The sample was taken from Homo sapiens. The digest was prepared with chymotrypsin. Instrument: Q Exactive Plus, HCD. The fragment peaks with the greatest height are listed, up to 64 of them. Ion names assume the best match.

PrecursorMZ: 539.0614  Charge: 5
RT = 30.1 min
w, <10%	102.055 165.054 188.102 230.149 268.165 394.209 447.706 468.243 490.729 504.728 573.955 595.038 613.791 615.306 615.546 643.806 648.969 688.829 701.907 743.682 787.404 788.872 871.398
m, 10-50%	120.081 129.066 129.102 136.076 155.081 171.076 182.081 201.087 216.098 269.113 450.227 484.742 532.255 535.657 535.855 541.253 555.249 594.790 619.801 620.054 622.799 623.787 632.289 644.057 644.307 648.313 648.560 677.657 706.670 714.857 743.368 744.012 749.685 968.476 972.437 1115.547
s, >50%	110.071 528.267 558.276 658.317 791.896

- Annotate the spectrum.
  182.08 y1 +Y
269.11 y2 +S
968.48 y9
484.74 y9²⁺
1115.55 y10 +F
558.28 y10²⁺
622.80 y11²⁺ +E
658.32 y12²⁺ +A
714.86 y13²⁺ +I
743.37 y14²⁺ +G
791.90 y15²⁺ +P
528.27 y15³⁺
573.96 y16³⁺ +H
677.66 y19³⁺ +SSH
706.67 y20³⁺ +S
749.69 y21³⁺ +E
216.10 b2 +TN
972.44 b9
555.25 b10²⁺ +H
632.29 b12²⁺ +PG
688.83 b13²⁺ +I
788.87 b15²⁺ +AE
613.79 y11-H2O²⁺
188.10 a2
535.66 parent-NH3⁵⁺
155.08 internal-PG
201.09 internal-AE
230.15 internal-TK
268.17 internal-PGI
468.24 internal-PGIAE
102.06 Imm-E
110.07 Imm-H
120.08 Imm-F
136.08 Imm-Y
535.86 parent-NH3⁵⁺ M+1

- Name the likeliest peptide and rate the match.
  TNTKESSSHHPGIAEFPSRGKSSSY (confidence 99%)

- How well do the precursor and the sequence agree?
  That is an error of +0.8 ppm, since the calculated m/z is 539.0610.

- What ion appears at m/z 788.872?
  Peak at m/z 788.872, assigned b15²⁺: the first 15 residues (TNTKESSSHHPGIAE), charge 2+.

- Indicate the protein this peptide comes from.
  Fibrinogen alpha chain (FGA, P02671), residues 555 to 579.